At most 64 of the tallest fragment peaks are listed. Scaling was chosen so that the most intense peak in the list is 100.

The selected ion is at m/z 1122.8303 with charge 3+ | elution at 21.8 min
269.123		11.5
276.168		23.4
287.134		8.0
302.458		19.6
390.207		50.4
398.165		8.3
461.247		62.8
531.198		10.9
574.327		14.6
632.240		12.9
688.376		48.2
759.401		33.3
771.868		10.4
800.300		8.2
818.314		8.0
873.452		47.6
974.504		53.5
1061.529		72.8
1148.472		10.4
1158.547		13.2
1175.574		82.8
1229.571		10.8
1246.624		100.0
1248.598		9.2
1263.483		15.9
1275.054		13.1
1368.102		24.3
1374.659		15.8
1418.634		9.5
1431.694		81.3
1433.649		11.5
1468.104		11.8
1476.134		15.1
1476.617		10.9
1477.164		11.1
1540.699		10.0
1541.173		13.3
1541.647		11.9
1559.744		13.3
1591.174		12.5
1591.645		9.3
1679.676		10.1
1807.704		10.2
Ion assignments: 269.123 [b(3)-H2O]; 276.168 [y(2)]; 287.134 [b(3)]; 390.207 [y(3)]; 398.165 [b(4)-H2O]; 461.247 [y(4)]; 531.198 [b(5)]; 574.327 [y(5)]; 632.240 [b(6)]; 688.376 [y(6)]; 759.401 [y(7)]; 771.868 [y(15)-NH3²⁺]; 800.300 [b(8)-H2O]; 818.314 [b(8)]; 873.452 [y(8)]; 974.504 [y(9)]; 1061.529 [y(10)]; 1148.472 [b(11)]; 1158.547 [y(11)-NH3]; 1175.574 [y(11)]; 1229.571 [y(12)-NH3]; 1246.624 [y(12)]; 1263.483 [b(12)]; 1368.102 [y(27)²⁺]; 1374.659 [y(13)]; 1418.634 [y(28)²⁺]; 1431.694 [y(14)]; 1476.134 [y(29)²⁺]; 1540.699 [y(30)²⁺]; 1559.744 [y(15)]; 1591.174 [y(31)²⁺]; 1679.676 [b(17)]; 1807.704 [b(18)]
Candidate sequences:
1. NATEDTGESKDDGSGSQQQGQANSTNANLANTR [0.99]
Modifications: none; Chemical formula: C128H208N46O61; Monoisotopic mass: 3365.4588 Da; Precursor mass error: +3.0 ppm; Matched intensity: 88%; Cleavages seen: 23 of 32; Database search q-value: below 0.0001; Measured neutral mass: 3365.469 Da

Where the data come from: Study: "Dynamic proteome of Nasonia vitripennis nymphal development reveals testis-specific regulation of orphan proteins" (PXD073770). Sample origin: Nasonia vitripennis. Enzymatic digestion was performed using trypsin. Note that the instrument was Q Exactive HF.